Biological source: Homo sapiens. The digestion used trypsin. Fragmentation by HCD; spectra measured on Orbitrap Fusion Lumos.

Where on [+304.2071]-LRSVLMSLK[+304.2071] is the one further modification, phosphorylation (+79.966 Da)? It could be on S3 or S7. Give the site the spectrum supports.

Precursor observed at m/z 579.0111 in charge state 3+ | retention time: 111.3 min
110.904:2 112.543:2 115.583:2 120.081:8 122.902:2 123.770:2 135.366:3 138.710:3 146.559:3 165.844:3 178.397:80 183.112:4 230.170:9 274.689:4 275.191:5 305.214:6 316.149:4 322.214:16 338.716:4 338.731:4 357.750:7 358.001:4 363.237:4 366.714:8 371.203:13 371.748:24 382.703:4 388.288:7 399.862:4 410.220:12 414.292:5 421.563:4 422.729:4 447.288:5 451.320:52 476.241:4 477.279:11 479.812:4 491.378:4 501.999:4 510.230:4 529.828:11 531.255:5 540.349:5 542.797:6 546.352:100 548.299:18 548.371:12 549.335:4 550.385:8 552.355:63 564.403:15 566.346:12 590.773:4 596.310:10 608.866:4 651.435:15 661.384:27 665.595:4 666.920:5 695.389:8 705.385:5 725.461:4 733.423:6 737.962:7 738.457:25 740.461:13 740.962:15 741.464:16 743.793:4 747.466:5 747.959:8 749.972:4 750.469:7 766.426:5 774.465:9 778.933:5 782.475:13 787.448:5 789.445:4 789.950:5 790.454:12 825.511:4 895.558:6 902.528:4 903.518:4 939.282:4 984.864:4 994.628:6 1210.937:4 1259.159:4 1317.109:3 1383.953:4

The site of modification is S3; the peptide is [+304.2071]-LRS[+79.9663]VLMSLK[+304.2071]. Modification at S3 explains b3 2+ at 371.203, y3 at 651.435 and y4 at 782.475; modification at S7 does not.

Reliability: firm
Peaks accounted for: 546.352: precursor-H3PO4 3+ | 451.320: y1 | 371.748: b4-H3PO4 2+ | 322.214: b3-H3PO4 2+ | 651.435: y3 | 564.403: y2 | 782.475: y4 | 371.203: b3 2+ | 477.279: b5 2+ | 895.558: y5 | 994.628: y6 | 542.797: b6 2+ | 305.214: intact tag